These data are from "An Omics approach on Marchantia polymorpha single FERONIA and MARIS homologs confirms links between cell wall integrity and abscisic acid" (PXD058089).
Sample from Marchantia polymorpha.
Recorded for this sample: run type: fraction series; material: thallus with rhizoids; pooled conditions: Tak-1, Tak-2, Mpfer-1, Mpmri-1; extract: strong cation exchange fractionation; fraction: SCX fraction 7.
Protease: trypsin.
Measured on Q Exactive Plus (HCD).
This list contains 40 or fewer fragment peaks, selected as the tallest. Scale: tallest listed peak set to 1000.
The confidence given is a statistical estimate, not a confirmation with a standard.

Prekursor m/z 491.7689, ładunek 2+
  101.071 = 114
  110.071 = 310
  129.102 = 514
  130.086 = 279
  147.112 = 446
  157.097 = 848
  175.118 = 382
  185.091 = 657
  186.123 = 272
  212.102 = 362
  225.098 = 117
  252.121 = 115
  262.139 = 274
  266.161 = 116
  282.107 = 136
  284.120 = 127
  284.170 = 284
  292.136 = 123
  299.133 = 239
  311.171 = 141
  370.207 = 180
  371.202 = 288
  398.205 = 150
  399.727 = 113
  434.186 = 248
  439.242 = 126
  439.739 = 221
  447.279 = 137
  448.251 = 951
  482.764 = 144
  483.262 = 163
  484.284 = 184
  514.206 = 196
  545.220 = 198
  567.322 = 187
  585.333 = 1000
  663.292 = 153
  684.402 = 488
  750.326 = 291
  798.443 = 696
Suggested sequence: SPNVTLSHK, 99%
Modifications: none
Calculated mass: 981.5243 Da
Mass error: -1.1 ppm
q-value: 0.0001
Source protein: Caprin-1 dimerization domain-containing protein (AXG93_3472s1110, A0A176WQA0)
Neutral mass: 981.523 Da
Residues the ladder does not order: none
What each peak is:
110.071: immonium H
129.102: y1-H2O
130.086: y1-NH3
147.112: y1
157.097: a2
185.091: b2
212.102: internal PN
225.098: internal SH
266.161: y2-H2O
282.107: b3-NH3
284.170: y2
299.133: b3
311.171: internal PNV
370.207: a4
371.202: y3
398.205: b4
399.727: y7²⁺
439.242: y8-H2O²⁺
439.739: y8-NH3²⁺
448.251: y8²⁺
482.764: prec-H2O²⁺
483.262: prec-H2O²⁺+i
484.284: y4
567.322: y5-H2O
585.333: y5
684.402: y6
798.443: y7
Probable second peptide in the scan: M(+15.99)QHTPLSTQGDDK, charge 3, m/z 491.89; its peaks: y2 262.139, y4 434.186, b4 514.206, y6 663.292, y7 750.326